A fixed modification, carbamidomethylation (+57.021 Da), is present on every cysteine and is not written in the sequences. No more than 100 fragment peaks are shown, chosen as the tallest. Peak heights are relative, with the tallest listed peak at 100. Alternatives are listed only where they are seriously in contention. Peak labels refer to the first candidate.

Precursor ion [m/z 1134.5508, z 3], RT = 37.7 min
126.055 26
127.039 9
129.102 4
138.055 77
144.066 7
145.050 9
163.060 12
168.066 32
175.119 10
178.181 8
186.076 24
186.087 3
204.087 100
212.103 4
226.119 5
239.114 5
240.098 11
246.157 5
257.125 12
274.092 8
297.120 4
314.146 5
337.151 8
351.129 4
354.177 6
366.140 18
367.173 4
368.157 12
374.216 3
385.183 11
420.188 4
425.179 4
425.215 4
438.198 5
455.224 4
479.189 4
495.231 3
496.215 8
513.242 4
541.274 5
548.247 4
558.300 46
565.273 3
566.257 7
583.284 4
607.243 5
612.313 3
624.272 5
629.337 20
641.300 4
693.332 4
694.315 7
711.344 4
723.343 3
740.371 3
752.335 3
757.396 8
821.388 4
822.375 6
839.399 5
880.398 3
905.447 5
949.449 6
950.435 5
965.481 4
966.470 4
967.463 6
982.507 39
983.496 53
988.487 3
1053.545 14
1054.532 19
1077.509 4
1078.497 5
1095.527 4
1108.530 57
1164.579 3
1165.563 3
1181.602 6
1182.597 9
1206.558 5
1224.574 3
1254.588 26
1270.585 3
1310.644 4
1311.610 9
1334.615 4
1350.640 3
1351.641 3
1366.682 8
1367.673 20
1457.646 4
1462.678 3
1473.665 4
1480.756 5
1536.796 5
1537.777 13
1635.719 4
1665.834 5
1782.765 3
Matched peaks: 175.119: y1 +R; 246.157: y2 +A; 374.216: y3 +Q; 558.300: y5 +PS; 629.337: y6 +A; 757.396: y7 +Q; 983.496: y9 +PQ[Deamidated]; 1054.532: y10 +A; 1182.597: y11 +Q; 1310.644: y12 +Q; 1367.673: y13 +G; 1480.756: y14 +L; 1537.777: y15 +G; 1665.834: y16 +Q; 226.119: b2 +QP; 354.177: b3 +Q; 455.224: b4 +T; 583.284: b5 +Q; 711.344: b6 +Q; 839.399: b7 +Q; 967.463: b8 +Q; 1095.527: b9 +Q; 1351.641: b11 +QQ; 541.274: y5-NH3; 612.313: y6-NH3; 740.371: y7-NH3; 965.481: y9-H2O; 966.470: y9-NH3; 1164.579: y11-H2O; 1165.563: y11-NH3; 1350.640: y13-NH3; 337.151: b3-NH3; 438.198: b4-NH3; 565.273: b5-H2O; 566.257: b5-NH3; 693.332: b6-H2O; 694.315: b6-NH3; 821.388: b7-H2O; 822.375: b7-NH3; 949.449: b8-H2O; 950.435: b8-NH3; 1077.509: b9-H2O; 1078.497: b9-NH3; 1206.558: b10-NH3; 1334.615: b11-NH3; 1462.678: b12-NH3; 314.146: internal QQG; 385.183: internal QQQ; 425.215: internal QQAP; 513.242: internal QQQQ
Assignment: QPQTQQQQQQQQQQQGLGQQAPQ[Deamidated]QAPSQAR via the M+1 peak
Confidence: 20%
Also possible: QPQTQQQQQQQQ[Deamidated]QQQGLGQQAPQ[Deamidated]QAPSQAR [20%]; QPQTQQQQQQQQQ[Deamidated]QQGLGQQAPQ[Deamidated]QAPSQAR [15%]; QPQTQQQQQQQQQQ[Deamidated]QGLGQQAPQ[Deamidated]QAPSQAR [15%]
Observed mass: 3400.631 Da (M+1 peak)

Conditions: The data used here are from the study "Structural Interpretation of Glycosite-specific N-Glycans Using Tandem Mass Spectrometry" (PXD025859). The proteins had been digested by trypsin. Acquisition: HCD on Orbitrap Fusion Lumos.